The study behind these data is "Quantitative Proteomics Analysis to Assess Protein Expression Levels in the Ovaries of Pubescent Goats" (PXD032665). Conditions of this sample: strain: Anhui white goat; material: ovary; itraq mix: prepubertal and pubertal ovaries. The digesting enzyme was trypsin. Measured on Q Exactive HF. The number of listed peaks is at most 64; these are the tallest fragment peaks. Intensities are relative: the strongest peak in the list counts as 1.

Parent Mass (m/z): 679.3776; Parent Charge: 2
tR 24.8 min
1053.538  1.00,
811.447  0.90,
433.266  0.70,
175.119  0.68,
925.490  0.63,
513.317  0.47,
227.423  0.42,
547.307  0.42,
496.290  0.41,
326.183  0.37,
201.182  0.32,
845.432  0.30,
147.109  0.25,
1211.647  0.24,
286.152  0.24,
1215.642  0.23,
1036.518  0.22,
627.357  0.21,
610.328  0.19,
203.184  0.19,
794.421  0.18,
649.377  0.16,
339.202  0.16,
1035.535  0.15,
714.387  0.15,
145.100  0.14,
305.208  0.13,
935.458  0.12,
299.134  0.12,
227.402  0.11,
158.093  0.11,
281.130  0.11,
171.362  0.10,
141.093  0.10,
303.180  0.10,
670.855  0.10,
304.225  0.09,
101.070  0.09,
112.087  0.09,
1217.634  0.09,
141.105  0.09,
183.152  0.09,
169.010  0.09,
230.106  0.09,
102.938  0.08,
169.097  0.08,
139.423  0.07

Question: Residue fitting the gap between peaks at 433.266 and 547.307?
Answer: The gap comes to 114.041. The residue that fits is asparagine (N), residue mass 114.043.

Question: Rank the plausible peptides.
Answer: [+304.2054]-QNPSNPLQR (very high)

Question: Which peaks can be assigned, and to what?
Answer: imm Q at 101.07, imm R-NH3 at 112.09, y1-NH3 at 158.09, y1 at 175.12, y2-NH3 at 286.15, NPS internal at 299.13, y2 at 303.18, PLQ internal at 339.20, b1 at 433.27, y4-NH3 at 496.29, y4 at 513.32, b2 at 547.31, y5-NH3 at 610.33, y5 at 627.36, precursor-NH3++ at 670.86, y6 at 714.39, y7-NH3 at 794.42, y7 at 811.45, b5 at 845.43, y8 at 925.49